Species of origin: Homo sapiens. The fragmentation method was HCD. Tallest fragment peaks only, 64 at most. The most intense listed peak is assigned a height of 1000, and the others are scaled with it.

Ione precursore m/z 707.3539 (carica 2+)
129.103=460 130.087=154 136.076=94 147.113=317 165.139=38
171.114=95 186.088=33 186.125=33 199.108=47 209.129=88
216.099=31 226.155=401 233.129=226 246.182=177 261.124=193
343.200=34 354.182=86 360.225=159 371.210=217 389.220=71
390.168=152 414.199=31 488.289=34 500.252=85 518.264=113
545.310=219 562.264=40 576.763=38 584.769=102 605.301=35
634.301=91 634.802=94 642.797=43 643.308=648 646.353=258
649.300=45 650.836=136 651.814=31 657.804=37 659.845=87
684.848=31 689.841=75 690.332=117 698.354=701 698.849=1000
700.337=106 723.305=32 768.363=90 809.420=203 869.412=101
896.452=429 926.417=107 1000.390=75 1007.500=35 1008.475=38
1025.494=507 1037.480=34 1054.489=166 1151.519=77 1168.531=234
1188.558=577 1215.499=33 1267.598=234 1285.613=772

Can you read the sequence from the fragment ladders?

The 2+ precursor at m/z 707.3539 corresponds to a neutral mass of 1412.693 Da.

y ladder from the C-terminus, baseline water + proton = 19.018:
y1 147.113: +128.095 = K
y2 246.182: +99.069 = V
y3 360.225: +114.043 = N
y4 488.289: +128.064 = Q
y5 545.310: +57.021 = G
y6 646.353: +101.043 = T
y7 809.420: +163.067 = Y
y8 896.452: +87.032 = S
y9 1025.494: +129.042 = E
y10 1188.558: +163.064 = Y
y11 1285.613: +97.055 = P
Subtract the last y ion from the whole peptide (MH+): 128.09 = K

Here is the b series, read from the N-terminus and starting from a proton (1.007):
b2 226.155: +225.148 = maybe K + P; order not shown
b3 389.220: +163.065 = Y
b4 518.264: +129.044 = E
b5 605.301: +87.037 = S
b6 768.363: +163.062 = Y
b7 869.412: +101.049 = T
b9 1054.489: +185.077 = maybe A + N, or G + Q; order not shown
b10 1168.531: +114.042 = N
b11 1267.598: +99.067 = V
Gap between the last b ion and the whole peptide (MH+, less water): 128.09 = K

Matched to KPYESYTGQNVK, 1412.694 Da calc.

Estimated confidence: 99%
Peaks accounted for: 129.103 is y1-18, 130.087 is y1-17, 136.076 is imm(Y), 147.113 is y1, 186.088 is int(GQ), 209.129 is b2-17, 226.155 is b2, 233.129 is int(PY-28), 246.182 is y2, 261.124 is int(PY), 343.200 is y3-17, 360.225 is y3, 371.210 is b3-18, 389.220 is b3, 390.168 is int(PYE), 488.289 is y4, 500.252 is b4-18, 518.264 is b4, 545.310 is y5, 584.769 is b10^2, 605.301 is b5, 634.301 is b11^2, 634.802 is y11-17^2, 643.308 is y11^2, 646.353 is y6, 698.354 is prec-18^2, 698.849 is prec-17^2, 768.363 is b6, 809.420 is y7, 869.412 is b7, 896.452 is y8, 1008.475 is y9-17, 1025.494 is y9, 1054.489 is b9, 1151.519 is b10-17, 1168.531 is b10, 1188.558 is y10, 1267.598 is b11, 1285.613 is y11